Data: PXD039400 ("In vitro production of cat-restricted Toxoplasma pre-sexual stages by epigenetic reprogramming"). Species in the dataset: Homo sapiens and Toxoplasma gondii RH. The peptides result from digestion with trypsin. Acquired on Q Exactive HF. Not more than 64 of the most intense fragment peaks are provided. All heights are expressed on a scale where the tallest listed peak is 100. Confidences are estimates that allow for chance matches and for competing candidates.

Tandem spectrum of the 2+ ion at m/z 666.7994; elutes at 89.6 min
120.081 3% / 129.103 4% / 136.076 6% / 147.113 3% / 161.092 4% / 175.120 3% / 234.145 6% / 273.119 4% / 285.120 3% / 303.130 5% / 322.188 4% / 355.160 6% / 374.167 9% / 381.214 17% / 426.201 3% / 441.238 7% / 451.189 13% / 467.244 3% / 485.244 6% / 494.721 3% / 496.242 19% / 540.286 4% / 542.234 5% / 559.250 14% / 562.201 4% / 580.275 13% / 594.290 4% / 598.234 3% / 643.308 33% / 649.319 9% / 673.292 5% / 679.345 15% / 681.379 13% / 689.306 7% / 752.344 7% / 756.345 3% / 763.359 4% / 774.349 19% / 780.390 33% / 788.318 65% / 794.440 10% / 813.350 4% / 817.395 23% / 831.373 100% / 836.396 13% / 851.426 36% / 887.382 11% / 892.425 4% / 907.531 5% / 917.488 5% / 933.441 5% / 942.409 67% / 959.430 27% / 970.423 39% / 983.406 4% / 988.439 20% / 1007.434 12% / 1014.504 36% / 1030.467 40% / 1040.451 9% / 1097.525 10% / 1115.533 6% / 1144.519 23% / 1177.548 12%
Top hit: TSNAQGMFDFSK (99%)
Mods: none
Monoisotopic mass: 1331.5816 Da
Precursor error: +2.0 ppm
Explained intensity: 44%
Cleavages seen: 10 of 11
Protein match: Prolyl endopeptidase (BN1205_033470, B9QH13)
Residues whose order the peaks leave open: T1-S2
Fragment assignments: 120.081 [Imm-F], 129.103 [y1-H2O], 147.113 [y1], 161.092 [a2], 234.145 [y2], 273.119 [internal SNA], 285.120 [b3-H2O], 303.130 [b3], 374.167 [b4], 381.214 [y3], 496.242 [y4], 559.250 [b6], 643.308 [y5], 756.345 [y6-H2O], 774.349 [y6], 831.373 [y7], 942.409 [y8-NH3], 959.430 [y8], 1030.467 [y9], 1144.519 [y10]